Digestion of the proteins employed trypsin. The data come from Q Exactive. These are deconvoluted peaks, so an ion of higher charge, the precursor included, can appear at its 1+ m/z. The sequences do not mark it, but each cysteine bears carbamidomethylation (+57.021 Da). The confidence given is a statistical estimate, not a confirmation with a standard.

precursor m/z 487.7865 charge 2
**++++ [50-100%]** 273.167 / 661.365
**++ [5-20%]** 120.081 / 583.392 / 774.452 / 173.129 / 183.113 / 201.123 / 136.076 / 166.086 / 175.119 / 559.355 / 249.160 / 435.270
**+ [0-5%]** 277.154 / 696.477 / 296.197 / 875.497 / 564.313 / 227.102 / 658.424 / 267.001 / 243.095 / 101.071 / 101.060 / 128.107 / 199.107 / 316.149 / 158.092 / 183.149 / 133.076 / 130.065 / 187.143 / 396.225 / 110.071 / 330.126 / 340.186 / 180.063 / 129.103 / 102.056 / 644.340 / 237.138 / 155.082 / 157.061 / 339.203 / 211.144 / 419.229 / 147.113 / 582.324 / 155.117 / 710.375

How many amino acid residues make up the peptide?
It contains 8 residues.

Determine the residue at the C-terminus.
Arginine, i.e. R.

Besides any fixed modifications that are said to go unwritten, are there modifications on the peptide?
None.

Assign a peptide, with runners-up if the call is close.
VTIPELFR
Certainty: very strong

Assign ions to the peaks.
immonium E (102.056) | immonium F (120.081) | y1-NH3 (158.092) | a2 (173.129) | y1 (175.119) | b2-H2O (183.113) | internal-IP-CO (183.149) | internal-PE-CO (199.107) | b2 (201.123) | internal-IP (211.144) | internal-PE (227.102) | b3-H2O (296.197) | internal-IPE (340.186) | y3 (435.270) | y4 (564.313) | y5-NH3 (644.340) | y5 (661.365) | y6 (774.452) | y7 (875.497)

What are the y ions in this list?
y1, y3, y4, y5, y6 and y7.